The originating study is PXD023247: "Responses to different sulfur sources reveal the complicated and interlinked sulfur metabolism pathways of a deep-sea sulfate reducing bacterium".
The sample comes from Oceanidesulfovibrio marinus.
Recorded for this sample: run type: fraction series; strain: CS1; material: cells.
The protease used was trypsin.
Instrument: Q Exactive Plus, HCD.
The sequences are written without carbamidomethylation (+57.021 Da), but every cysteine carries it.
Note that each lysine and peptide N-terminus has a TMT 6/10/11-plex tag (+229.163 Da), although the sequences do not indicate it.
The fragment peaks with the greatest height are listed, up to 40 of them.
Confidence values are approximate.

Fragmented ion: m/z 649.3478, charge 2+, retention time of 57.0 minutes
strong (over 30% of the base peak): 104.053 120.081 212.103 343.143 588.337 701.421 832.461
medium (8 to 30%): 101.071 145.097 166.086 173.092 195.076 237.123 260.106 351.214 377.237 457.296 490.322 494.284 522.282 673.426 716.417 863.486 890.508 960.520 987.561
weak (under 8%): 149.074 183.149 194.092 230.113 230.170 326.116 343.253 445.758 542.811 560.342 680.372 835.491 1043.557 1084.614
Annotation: y1 at 166.086, y2 at 237.123, b1 at 343.253, b2 at 457.296, b3 at 588.337, b4 at 701.421, b5 at 832.461, b6 at 960.520, b7-H2O at 1043.557, a3 at 560.342, a4 at 673.426, int TA-CO at 145.097, int TA at 173.092, int QT-H2O at 212.103, int QT at 230.113, int MQ at 260.106, Imm-Q at 101.071, Imm-M at 104.053, Imm-F at 120.081, intact tag at 230.170
First choice: INMIMQTAF
Probability: 0.99
Molecular formula: C55[13C]4H97N12[15N]O15S2
Mass error: +2.9 ppm
Share of listed intensity explained: 64%
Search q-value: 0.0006
Organism: Oceanidesulfovibrio marinus
Observed mass: 1296.681 Da
Cleavage: one end was not made by the enzyme